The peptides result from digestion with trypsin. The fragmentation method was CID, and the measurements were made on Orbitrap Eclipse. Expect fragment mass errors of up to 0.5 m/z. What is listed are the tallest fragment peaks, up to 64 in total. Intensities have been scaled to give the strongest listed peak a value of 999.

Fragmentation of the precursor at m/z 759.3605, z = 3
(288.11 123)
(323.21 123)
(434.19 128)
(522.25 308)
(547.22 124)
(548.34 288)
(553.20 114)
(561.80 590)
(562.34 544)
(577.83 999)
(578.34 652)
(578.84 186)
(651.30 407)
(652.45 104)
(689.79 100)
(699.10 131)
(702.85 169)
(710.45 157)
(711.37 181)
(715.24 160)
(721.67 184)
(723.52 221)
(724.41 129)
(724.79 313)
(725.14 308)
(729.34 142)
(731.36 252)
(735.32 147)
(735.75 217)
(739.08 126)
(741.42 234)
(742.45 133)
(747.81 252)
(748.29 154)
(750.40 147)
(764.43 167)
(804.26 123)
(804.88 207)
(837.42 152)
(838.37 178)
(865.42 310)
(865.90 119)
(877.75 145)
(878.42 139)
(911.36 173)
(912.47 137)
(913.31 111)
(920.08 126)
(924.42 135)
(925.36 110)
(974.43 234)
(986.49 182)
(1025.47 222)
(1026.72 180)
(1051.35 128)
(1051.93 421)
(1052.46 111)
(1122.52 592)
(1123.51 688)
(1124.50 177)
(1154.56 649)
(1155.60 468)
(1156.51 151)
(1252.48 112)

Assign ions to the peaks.
288.11,y2
434.19,b1
522.25,y4
561.80,y9++
577.83,b7++
651.30,y5
652.45,y5 iso1
711.37,b10-H2O++
764.43,b4
837.42,y6
865.42,y14++
911.36,b5
924.42,y7
1025.47,y8 or b6
1051.93,b15++
1122.52,y9
1154.56,b7
1155.60,b7 iso1

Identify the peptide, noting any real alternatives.
- [TMTpro]-EIGC[Carbamidomethyl]FNEPTSWESM[Oxidation]IR (confidence 0.99)